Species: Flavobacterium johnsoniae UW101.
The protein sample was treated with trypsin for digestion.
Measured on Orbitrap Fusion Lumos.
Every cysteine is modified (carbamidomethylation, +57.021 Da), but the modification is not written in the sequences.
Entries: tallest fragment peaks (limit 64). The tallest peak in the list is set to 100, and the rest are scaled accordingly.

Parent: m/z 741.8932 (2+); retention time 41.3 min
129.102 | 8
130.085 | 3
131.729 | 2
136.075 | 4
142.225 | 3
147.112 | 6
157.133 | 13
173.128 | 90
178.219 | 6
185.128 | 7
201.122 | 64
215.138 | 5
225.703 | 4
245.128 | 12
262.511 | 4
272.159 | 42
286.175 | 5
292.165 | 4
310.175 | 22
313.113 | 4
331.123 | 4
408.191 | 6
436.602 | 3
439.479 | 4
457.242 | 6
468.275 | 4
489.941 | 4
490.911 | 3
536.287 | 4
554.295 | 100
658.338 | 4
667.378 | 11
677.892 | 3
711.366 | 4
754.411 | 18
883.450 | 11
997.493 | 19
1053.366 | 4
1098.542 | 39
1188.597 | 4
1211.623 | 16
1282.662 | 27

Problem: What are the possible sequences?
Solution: TVALTNESLPFYK (near certain)

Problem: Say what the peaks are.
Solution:
554.30: y4+
173.13: a2+
201.12: b2+
272.16: b3+
1098.54: y9+
1282.66: y11+
310.18: y2+
997.49: y8+
754.41: y6+
1211.62: y10+
157.13: internal AL-CO
245.13: internal PF
883.45: y7+
667.38: y5+
129.10: y1-H2O+
185.13: internal AL
147.11: y1+
457.24: y3+
408.19: internal PFY
286.18: internal ALT
215.14: internal LT
468.28: b5-H2O+
331.12: internal NES
292.17: y2-H2O+
711.37: b7-H2O+
136.08: Imm-Y
536.29: y4-H2O+
313.11: internal NES-H2O
130.09: y1-NH3+

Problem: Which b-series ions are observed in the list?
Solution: b2 and b3.

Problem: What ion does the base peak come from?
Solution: The ion observed at m/z 554.295 is y4+. It represents the last 4 residues (PFYK), charge 1+.